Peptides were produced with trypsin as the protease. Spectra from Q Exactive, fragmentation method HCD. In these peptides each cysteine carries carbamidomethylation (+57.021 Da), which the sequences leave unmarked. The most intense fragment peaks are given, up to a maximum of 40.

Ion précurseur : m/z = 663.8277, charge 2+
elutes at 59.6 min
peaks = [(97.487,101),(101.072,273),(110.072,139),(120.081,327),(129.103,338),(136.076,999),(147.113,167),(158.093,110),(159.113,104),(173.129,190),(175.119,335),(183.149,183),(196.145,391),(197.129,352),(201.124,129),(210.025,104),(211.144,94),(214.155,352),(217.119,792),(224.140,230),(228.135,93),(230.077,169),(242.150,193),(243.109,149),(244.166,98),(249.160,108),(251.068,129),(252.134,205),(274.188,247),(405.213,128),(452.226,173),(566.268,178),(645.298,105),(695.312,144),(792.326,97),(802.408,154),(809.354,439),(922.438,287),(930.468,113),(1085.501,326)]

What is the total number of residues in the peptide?
A total of 11 residues.

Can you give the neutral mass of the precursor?
From (m/z − 1.00728) × 2 we get 1325.641 Da.

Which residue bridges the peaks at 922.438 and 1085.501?
Difference 163.063, in line with tyrosine (Y) (residue mass 163.063).

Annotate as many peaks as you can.
175.12: y1 +R, 452.23: y4 +GYG, 566.27: y5 +N, 695.31: y6 +E, 809.35: y7 +N, 922.44: y8 +L, 1085.50: y9 +Y, 242.15: b2 +QL, 405.21: b3 +Y, 158.09: y1-NH3, 792.33: y7-NH3, 224.14: b2-H2O, 101.07: a1, 214.16: a2, 228.14: int. LN, 136.08: imm(Y)

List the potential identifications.
QLYLNENGYGR, 99%

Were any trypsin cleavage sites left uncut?
Count: 0.

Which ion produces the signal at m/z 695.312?
Ion y6 is the peak at m/z 695.312: the last 6 residues (ENGYGR), charge 1+.